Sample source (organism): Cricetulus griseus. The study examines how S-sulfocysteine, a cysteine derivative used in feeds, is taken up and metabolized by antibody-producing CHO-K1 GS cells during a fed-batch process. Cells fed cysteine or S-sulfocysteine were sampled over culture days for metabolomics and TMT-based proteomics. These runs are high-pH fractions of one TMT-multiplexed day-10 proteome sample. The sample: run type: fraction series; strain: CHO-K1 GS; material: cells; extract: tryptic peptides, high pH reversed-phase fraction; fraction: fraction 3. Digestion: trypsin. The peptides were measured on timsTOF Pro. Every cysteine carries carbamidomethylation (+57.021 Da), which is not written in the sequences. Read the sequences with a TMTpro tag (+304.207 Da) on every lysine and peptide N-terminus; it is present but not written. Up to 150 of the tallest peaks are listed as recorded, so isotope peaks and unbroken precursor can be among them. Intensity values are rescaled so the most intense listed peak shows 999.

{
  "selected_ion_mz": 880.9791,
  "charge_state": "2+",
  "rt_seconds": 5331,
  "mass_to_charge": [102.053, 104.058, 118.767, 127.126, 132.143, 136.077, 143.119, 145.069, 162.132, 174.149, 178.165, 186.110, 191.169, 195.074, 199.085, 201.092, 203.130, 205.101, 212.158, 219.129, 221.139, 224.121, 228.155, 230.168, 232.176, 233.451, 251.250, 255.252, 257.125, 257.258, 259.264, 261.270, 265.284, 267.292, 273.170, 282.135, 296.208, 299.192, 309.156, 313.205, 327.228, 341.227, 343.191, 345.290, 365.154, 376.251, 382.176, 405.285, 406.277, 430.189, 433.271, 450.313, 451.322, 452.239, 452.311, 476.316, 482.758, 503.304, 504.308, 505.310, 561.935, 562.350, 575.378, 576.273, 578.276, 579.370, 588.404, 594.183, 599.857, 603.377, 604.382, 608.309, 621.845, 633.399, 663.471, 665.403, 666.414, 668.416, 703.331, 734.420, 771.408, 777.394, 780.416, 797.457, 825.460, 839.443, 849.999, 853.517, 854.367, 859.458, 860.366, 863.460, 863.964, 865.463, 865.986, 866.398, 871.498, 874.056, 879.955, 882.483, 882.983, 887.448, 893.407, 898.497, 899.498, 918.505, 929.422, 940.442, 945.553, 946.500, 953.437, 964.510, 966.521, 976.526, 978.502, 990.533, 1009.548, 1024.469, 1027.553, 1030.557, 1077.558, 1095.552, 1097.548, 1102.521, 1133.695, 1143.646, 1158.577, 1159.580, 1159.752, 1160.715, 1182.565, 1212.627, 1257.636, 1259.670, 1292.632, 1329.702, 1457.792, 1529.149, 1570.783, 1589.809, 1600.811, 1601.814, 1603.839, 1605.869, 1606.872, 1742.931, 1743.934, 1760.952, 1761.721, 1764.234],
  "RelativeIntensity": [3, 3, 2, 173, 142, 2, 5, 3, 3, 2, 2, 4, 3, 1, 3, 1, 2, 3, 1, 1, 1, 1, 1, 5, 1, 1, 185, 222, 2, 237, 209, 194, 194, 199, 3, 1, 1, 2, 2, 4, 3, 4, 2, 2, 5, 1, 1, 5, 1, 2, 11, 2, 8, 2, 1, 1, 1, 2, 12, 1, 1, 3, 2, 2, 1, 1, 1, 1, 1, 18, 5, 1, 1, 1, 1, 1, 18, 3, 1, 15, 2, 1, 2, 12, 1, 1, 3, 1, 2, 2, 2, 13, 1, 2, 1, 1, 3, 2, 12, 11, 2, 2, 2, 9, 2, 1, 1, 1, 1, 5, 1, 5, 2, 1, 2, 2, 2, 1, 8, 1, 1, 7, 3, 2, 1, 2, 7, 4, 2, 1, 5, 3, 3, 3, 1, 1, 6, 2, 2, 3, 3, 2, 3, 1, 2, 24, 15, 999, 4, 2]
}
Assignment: QAVMETMSQK 90%
Modifications: only the fixed ones
Formula: C62[13C]14H131N15[15N]4O23S2
Error: -1.2 ppm
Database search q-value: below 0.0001
Protein: Prefoldin subunit 5 (Pfdn5, G3HV50)
Protein positions: 129-138
Species: Cricetulus griseus
Observed mass: 1759.944 Da
Order taken from the database: none
Fragment annotation:
1760.952	precursor
127.126	reporter ion
132.143	reporter ion
666.414	y3
603.377	b3
734.420	b4
863.460	b5
504.308	b2
797.457	y4
433.271	b1
898.497	y5
1027.553	y6
451.322	y1
1158.577	y7
1095.552	b7
964.510	b6
946.500	b6-18
604.382	b3+i
1182.565	b8
405.285	a1
1159.580	y7+i
562.350	y2-17
1257.636	y8
780.416	y4-17
899.498	y5+i
575.378	a3
505.310	b2+i
476.316	a2
579.370	y2
1292.632	b9-18